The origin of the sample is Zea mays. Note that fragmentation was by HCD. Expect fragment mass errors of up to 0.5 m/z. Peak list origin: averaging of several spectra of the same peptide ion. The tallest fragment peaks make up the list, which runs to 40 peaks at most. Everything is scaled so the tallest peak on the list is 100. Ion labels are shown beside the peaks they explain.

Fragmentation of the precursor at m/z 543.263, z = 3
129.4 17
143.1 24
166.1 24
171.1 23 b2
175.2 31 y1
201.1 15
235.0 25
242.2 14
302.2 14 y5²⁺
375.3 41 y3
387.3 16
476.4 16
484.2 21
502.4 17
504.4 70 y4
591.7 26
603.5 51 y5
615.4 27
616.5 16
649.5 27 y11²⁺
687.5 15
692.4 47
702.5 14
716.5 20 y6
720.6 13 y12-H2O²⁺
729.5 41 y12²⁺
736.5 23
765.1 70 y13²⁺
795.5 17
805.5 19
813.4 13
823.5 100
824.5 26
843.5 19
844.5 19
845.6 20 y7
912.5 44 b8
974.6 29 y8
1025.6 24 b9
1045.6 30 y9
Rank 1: VAC(+57.02)DHAEELVESIR
ID confidence: confident, 99%
Mods: carbamidomethylation on C3
Monoisotopic mass: 1626.7672 Da
Order taken from the database: D4-H5, S12-I13